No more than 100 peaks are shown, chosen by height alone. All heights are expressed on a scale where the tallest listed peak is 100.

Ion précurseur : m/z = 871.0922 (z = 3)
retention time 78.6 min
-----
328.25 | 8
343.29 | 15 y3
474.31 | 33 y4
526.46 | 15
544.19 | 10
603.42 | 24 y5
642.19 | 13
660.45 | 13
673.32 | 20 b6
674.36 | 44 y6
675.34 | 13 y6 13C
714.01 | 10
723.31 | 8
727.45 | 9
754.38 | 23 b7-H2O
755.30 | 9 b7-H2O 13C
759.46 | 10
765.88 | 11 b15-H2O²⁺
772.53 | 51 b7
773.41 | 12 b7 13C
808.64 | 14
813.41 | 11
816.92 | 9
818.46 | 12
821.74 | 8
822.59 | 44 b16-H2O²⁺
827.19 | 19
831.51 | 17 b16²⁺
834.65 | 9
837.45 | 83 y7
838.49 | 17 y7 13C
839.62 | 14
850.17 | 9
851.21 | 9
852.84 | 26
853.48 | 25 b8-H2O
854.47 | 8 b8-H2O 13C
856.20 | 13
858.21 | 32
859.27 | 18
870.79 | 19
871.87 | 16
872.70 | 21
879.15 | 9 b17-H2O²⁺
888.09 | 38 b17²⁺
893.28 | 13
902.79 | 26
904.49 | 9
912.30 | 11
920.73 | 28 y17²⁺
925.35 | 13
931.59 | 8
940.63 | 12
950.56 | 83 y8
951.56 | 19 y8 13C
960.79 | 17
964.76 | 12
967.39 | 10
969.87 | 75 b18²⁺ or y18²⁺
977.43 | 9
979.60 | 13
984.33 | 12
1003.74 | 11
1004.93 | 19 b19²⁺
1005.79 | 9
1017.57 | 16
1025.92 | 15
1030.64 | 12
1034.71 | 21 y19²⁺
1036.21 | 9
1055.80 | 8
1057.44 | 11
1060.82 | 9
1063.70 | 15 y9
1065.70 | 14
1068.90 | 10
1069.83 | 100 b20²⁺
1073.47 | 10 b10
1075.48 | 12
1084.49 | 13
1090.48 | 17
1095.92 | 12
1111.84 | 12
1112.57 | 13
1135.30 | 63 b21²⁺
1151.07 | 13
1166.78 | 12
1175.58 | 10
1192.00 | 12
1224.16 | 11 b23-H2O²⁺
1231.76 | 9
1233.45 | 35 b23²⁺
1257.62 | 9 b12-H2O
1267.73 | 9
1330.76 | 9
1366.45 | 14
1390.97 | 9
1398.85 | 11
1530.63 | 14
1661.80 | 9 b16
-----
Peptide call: ESDIVEVVSDTTDGTILYAEMPVK [very high]
Elemental formula: C113H183N25O43S | Theoretical neutral mass: 2610.2622 Da | Error: -2.9 ppm | Share of listed intensity explained: 54% | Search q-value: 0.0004 | From protein: Elongation factor P (efp, A0A928BRM3) | Taxon: Xylanibacter ruminicola

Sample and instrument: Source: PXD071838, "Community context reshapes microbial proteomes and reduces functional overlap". Proteolysis: trypsin. The experiment used CID for fragmentation. Fragment tolerance: 0.5 m/z.